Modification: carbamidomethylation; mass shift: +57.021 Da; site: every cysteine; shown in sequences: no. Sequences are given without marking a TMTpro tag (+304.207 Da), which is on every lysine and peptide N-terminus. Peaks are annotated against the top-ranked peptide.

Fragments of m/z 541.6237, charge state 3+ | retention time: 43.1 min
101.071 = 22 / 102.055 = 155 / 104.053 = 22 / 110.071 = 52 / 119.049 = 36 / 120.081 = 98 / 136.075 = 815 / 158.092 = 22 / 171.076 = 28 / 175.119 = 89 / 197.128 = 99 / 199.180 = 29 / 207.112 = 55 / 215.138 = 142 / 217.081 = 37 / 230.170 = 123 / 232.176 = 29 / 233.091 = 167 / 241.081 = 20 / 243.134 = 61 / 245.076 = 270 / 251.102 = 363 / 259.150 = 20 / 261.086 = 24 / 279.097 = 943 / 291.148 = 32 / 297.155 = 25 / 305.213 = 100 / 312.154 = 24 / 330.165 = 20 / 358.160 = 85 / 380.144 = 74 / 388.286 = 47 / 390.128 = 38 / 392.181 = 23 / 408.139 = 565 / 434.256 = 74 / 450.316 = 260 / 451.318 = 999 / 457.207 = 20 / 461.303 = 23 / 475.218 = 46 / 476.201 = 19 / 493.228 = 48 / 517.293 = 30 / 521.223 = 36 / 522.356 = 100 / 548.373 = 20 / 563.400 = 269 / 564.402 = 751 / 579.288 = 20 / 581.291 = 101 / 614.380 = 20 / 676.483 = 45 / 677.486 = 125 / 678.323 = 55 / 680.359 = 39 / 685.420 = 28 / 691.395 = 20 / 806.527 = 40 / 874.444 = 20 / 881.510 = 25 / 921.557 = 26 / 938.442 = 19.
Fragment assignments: 102.06 (immonium E), 104.05 (immonium M), 136.08 (immonium Y), 305.21 (intact tag), 358.16 (int. VEE), 434.26 (b1), 451.32 (y1), 517.29 (b2-CH4SO), 521.22 (int. VEEY), 522.36 (y2), 581.29 (b2), 680.36 (b3), 685.42 (y3), 874.44 (b5-CH4SO), 938.44 (b5)
Candidate sequences:
1. EM[+15.9949]VEEYAK, firm, 99%
Calculated monoisotopic mass: 1621.8519 Da | Precursor error: -1.6 ppm | Explained intensity: 33% | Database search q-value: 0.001 | Order taken from the database: none

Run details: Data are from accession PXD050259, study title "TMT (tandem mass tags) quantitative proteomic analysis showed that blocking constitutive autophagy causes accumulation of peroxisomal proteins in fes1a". Sample species: Arabidopsis thaliana. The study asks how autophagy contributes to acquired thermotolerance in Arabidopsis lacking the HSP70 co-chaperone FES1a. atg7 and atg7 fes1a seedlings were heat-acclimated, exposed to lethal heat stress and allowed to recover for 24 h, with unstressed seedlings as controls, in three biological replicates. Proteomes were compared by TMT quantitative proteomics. Experimental condition: material: seedlings; medium: MS solid medium. Protein digestion was performed with trypsin. Instrument: Q Exactive HF, HCD.